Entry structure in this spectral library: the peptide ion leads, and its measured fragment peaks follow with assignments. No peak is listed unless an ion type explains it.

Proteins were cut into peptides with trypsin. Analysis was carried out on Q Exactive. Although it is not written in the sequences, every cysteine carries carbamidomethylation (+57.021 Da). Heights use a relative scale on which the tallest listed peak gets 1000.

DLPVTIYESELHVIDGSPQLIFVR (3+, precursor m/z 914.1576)
1) 169.134; 1000 (int(PV-CO))
2) 1244.704; 796 (y11)
3) 1016.587; 659 (y9)
4) 201.124; 657 (a2)
5) 1131.615; 552 (y10)
6) 197.128; 532 (int(PV))
7) 298.176; 496 (a3)
8) 1051.551; 457 (y18++)
9) 1343.780; 378 (y12)
10) 872.551; 350 (y7)
11) 1108.582; 291 (y19++ isotope)
12) 1480.810; 258 (y13)
13) 110.071; 246 (immonium H)
14) 421.254; 190 (y3)
15) 326.171; 186 (b3)
16) 1108.083; 173 (y19++)
17) 229.118; 115 (b2)
18) 411.259; 84 (int(LPVT))
19) 175.118; 84 (y1)
20) 136.076; 81 (immonium Y)
21) 1256.657; 78 (y22++)
22) 905.491; 77 (y16++)
23) 1593.911; 77 (y14)
24) 425.237; 76 (b4)
25) 508.278; 63 (b5-H2O)
26) 740.903; 60 (y13++)
27) 120.081; 52 (immonium F)
How sure: 0.99